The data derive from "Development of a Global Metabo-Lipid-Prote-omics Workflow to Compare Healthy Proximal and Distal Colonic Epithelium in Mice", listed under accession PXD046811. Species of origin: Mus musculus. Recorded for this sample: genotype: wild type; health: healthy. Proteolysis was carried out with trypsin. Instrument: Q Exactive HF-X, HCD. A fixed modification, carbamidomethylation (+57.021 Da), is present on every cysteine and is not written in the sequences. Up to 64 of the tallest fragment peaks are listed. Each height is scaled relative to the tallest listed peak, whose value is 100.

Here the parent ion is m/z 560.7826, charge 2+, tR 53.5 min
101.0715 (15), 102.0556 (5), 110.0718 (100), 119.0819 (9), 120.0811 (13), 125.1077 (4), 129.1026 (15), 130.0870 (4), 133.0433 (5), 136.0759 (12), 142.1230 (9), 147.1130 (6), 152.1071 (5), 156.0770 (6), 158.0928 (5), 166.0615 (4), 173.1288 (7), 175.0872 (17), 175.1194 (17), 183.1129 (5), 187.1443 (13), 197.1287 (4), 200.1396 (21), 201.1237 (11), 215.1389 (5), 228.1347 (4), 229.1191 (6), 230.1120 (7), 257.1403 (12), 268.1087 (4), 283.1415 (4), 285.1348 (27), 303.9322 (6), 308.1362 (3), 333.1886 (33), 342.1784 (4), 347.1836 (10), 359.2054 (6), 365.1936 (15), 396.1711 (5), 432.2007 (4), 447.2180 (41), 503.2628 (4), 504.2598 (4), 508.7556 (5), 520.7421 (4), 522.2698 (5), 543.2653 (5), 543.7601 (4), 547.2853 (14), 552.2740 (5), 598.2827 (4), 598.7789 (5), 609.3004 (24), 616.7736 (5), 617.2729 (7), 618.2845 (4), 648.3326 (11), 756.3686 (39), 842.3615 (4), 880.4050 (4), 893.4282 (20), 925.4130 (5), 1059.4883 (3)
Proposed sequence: NIHFSYPSR
Conf.: secure
Elemental formula: C51H73N15O14
Theoretical neutral mass: 1119.5461 Da
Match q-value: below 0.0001
Source protein: ATP-dependent translocase ABCB1 (Abcb1a, P21447)
Protein's organism: Mus musculus
Order not shown by the fragments: N1-I2, P7-S8
Peaks accounted for:
- y(1), 175.12
- y(3), 359.21
- y(4), 522.27
- y(5), 609.30
- y(6), 756.37
- y(7), 893.43
- y(7)(2+), 447.22
- b(2), 228.13
- b(3), 365.19
- y(1)-NH3, 158.09
- y(3)-NH3, 342.18
- y(4)-H2O, 504.26
- b(3)-H2O, 347.18
- a(2), 200.14
- p-NH3(2+), 552.27
- internal HF-CO, 257.14
- internal HF, 285.13
- immonium H, 110.07
- immonium F, 120.08
- immonium Y, 136.08